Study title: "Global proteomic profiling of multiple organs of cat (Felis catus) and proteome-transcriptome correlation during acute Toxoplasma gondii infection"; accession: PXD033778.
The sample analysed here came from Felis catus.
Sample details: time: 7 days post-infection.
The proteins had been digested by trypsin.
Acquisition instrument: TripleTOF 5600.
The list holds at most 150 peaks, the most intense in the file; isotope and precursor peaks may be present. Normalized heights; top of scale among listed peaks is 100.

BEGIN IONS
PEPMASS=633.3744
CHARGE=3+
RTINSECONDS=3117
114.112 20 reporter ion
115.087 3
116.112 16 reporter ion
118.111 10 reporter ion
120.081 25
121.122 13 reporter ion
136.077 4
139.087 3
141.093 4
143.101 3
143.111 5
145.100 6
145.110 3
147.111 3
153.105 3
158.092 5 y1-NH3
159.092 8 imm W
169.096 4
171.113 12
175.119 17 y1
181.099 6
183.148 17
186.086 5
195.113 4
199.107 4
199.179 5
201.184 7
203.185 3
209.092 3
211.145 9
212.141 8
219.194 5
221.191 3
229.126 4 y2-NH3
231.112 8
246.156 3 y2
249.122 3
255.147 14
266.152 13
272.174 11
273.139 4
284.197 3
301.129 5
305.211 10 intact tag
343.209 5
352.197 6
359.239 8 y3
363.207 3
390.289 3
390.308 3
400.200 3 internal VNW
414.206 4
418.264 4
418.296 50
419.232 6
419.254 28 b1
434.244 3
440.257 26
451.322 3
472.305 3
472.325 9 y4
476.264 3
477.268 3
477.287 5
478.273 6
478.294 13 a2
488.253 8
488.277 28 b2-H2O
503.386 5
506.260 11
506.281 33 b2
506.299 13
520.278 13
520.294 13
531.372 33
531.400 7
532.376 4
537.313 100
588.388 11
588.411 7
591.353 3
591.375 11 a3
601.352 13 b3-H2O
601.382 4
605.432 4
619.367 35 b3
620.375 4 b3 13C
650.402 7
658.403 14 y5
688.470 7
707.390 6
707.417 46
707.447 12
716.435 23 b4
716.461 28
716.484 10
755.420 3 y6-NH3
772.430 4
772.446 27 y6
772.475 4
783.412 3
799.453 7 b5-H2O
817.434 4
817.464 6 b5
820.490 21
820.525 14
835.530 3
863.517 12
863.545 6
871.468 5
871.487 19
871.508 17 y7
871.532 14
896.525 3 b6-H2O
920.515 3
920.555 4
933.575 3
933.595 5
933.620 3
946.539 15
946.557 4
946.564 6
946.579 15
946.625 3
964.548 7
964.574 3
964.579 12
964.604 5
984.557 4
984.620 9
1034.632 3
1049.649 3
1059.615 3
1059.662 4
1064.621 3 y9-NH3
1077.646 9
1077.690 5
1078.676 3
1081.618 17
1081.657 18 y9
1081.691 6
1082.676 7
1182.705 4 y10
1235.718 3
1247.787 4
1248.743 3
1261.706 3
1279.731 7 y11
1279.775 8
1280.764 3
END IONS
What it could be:
* (+304.21)-NSLPTPIVNWLLAR (high)
PTMs: an iTRAQ 8-plex tag on the N-terminus; Monoisotopic mass: 1897.1092 Da; Precursor error: -4.1 ppm; Share of listed intensity explained: 30%; Cleavages seen: 12 of 13; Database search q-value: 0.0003; Taxon: Felis catus; Precursor neutral mass: 1897.101 Da; Order taken from the database: P6-I7